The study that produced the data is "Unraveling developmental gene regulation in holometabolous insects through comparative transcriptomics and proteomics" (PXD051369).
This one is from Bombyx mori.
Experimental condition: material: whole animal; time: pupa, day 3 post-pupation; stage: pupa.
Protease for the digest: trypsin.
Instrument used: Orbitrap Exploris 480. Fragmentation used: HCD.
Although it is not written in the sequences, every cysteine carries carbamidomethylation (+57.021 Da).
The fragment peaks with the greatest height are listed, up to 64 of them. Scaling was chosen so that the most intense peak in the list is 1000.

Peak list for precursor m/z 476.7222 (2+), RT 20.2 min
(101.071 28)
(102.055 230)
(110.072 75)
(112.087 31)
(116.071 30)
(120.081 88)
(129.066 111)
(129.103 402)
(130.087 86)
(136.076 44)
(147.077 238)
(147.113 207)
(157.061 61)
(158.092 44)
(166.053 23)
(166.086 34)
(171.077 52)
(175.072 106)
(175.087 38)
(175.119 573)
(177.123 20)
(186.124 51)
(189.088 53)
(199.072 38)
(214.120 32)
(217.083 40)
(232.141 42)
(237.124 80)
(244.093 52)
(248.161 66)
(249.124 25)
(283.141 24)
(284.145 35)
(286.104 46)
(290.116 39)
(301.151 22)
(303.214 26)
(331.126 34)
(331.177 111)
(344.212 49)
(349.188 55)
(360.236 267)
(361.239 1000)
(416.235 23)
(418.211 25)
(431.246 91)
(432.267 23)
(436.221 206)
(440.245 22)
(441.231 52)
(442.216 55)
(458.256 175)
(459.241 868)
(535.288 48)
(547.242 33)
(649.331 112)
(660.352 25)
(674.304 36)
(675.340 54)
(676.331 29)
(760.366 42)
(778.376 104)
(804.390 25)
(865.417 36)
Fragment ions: 147.11 is y1 +K; 349.19 is y2 +W[Oxidation]; 436.22 is y3 +S; 535.29 is y4 +V; 649.33 is y5 +N; 778.38 is y6 +E; 175.07 is b2 +SS; 129.10 is y1-H2O; 130.09 is y1-NH3; 331.18 is y2-H2O; 418.21 is y3-H2O; 760.37 is y6-H2O; 157.06 is b2-H2O; 286.10 is b3-H2O; 147.08 is a2; 283.14 is internal NVS-H2O; 301.15 is internal NVS; 331.13 is internal SEN; 102.06 is imm E
Best candidate: SSENVSW[Oxidation]K, 90%
PTMs: oxidation on W7
Precursor mass error: +0.1 ppm
Bond coverage: 6 of 7
Observed mass: 951.430 Da
Order not fixed by the main ion series: none